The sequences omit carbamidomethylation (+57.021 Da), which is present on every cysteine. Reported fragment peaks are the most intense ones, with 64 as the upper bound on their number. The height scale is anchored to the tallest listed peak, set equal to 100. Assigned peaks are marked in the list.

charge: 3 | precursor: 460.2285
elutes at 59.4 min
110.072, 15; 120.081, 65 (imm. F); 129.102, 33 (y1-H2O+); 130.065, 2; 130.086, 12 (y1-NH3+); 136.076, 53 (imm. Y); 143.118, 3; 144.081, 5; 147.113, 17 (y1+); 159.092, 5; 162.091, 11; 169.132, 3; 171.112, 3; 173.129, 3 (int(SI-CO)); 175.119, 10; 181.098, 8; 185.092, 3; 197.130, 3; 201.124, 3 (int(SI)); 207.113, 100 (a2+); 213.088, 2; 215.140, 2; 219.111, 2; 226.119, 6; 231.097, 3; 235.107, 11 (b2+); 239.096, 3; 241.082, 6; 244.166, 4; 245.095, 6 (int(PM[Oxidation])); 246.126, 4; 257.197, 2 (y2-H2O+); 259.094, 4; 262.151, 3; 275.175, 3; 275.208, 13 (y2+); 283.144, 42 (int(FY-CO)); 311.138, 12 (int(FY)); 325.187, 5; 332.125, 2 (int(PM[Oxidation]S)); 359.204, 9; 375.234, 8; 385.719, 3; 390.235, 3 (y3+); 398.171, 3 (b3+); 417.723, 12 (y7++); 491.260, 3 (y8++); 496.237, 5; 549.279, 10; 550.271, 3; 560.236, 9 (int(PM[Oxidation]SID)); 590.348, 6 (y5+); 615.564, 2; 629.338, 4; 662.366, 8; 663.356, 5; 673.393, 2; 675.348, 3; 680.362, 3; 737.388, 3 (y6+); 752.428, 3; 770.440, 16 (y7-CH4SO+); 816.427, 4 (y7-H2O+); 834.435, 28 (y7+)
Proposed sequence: SFYFPM[Oxidation]SIDKK
Estimated probability: 0.99
PTMs: oxidation on M6
Formula: C65H95N13O18S
Calculated mass: 1377.6639 Da
Mass error: -0.1 ppm
Protein match: Coagulation factor XIII B chain (F13B, P05160)
Neutral mass: 1377.664 Da
Order not shown by the fragments: S1-F2, S7-I8

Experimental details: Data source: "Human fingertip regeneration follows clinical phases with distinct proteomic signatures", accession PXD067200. Organism(s): Homo sapiens. Sample conditions: material: wound fluid; clinical group: fingertip amputation wound; treatment: silicone finger cap. Protease: trypsin. The instrument in this experiment was Q Exactive HF.